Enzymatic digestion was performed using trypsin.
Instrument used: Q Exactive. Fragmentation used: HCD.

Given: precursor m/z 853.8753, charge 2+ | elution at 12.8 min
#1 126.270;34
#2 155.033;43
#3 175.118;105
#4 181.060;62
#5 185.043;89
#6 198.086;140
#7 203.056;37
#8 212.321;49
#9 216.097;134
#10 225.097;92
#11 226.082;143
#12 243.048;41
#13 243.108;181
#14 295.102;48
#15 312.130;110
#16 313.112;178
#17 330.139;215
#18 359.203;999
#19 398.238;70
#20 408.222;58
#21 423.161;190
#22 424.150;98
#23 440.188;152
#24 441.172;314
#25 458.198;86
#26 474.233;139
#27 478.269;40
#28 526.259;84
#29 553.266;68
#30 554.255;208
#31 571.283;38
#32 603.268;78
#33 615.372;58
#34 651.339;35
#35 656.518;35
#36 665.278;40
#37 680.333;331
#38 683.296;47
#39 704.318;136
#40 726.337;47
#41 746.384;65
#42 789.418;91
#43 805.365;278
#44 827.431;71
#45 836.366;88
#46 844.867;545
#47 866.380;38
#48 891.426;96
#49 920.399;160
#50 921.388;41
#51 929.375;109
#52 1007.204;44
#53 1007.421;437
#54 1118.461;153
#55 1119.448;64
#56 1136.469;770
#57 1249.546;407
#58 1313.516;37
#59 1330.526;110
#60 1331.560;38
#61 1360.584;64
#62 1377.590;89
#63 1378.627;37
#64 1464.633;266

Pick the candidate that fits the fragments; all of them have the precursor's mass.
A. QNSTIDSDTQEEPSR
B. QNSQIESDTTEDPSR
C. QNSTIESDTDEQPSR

B; QNSQIESDTTEDPSR. Matches (b and y ions) = 6 for A, 16 for B and 6 for C.

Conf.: 99%
Peak labels:
* 175.118 = y1
* 198.086 = internal SQ-H2O
* 216.097 = internal SQ
* 225.097 = b2-H2O
* 226.082 = b2-NH3
* 243.108 = b2
* 312.130 = b3-H2O
* 313.112 = b3-NH3
* 330.139 = b3
* 359.203 = y3
* 440.188 = b4-H2O
* 441.172 = b4-NH3
* 458.198 = b4
* 474.233 = y4
* 553.266 = b5-H2O
* 554.255 = b5-NH3
* 571.283 = b5
* 603.268 = y5
* 683.296 = b6-NH3
* 704.318 = y6
* 805.365 = y7
* 844.867 = precursor-H2O^2
* 920.399 = y8
* 1007.421 = y9
* 1118.461 = y10-H2O
* 1119.448 = y10-NH3
* 1136.469 = y10
* 1249.546 = y11
* 1330.526 = b12-H2O
* 1360.584 = y12-NH3
* 1377.590 = y12
* 1464.633 = y13